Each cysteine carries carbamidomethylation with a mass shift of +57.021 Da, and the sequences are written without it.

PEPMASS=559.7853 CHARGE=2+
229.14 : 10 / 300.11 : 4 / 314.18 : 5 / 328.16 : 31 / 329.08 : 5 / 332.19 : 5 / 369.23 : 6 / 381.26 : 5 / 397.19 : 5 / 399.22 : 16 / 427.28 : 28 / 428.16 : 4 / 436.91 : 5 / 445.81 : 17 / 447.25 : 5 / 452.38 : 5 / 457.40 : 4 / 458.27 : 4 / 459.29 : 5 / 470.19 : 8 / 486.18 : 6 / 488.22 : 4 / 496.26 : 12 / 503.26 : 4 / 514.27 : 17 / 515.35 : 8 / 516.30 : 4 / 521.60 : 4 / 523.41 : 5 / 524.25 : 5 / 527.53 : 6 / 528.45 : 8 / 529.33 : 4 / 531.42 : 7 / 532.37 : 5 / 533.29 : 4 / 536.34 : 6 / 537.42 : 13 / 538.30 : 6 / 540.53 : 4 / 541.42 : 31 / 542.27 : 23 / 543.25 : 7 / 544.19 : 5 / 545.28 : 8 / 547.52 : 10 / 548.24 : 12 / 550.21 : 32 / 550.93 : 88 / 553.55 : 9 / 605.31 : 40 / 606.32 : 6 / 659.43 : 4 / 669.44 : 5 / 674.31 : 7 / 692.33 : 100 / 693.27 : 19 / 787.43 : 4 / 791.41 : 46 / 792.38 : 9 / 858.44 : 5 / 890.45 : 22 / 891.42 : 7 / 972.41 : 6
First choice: LDVVSGTDGQK
Certainty: 90%
Formula: C46H79N13O19 | Monoisotopic mass: 1117.5615 Da | Precursor mass error: -4.9 ppm | Matched intensity: 65% | Peptide ends: one end was not made by the enzyme | Order not fixed by the main ion series: G9-Q10
Assignments: b2 229.14; a3 300.11; y3-H2O 314.18; b3 328.16; y3 332.19; a4 399.22; b4 427.28; b4 M+1 428.16; y9++ 445.81; y4 447.25; b5-H2O 496.26; y10++ 503.26; b5 514.27; y5 548.24; precursor-H2O++ 550.93; y6 605.31; y6 M+1 606.32; y7-H2O 674.31; y7 692.33; y7 M+1 693.27; b8 787.43; y8 791.41; y8 M+1 792.38; y9 890.45; y9 M+1 891.42; b10 972.41

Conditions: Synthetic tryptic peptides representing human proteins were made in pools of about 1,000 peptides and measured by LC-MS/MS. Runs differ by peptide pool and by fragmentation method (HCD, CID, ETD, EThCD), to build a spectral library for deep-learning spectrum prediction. Instrument and fragmentation method: Orbitrap Fusion ETD, CID. MS2 resolution: low (0.5 m/z tolerance). These are synthetic peptides, not a digest.